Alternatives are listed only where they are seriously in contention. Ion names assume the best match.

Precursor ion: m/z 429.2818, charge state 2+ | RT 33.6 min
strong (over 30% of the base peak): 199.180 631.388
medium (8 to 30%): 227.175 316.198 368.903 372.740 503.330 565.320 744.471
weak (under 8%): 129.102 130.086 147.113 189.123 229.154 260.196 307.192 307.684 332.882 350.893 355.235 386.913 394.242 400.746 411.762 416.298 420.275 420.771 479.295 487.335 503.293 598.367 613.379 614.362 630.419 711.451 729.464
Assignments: 147.113 (y1 +K), 260.196 (y2 +L), 416.298 (y3 +R), 503.330 (y4 +S), 631.388 (y5 +Q), 316.198 (y5^2+), 744.471 (y6 +I), 372.740 (y6^2+), 227.175 (b2 +LI), 355.235 (b3 +Q), 598.367 (b5 +SR), 711.451 (b6 +L), 129.102 (y1-H2O), 130.086 (y1-NH3), 613.379 (y5-H2O), 614.362 (y5-NH3), 307.192 (y5-H2O^2+), 307.684 (y5-NH3^2+), 199.180 (a2), 420.275 (precursor-H2O^2+), 420.771 (precursor-NH3^2+)
Match: LIQSRLK, probability 99%
Elemental formula: C38H72N12O10
Precursor error: -0.5 ppm
Matched intensity: 85%
Bond coverage: 6 of 6
Neutral mass: 856.549 Da
Residues whose order the peaks leave open: none

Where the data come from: The sample: run type: standard. Fragmented by HCD. Material: synthetic peptides.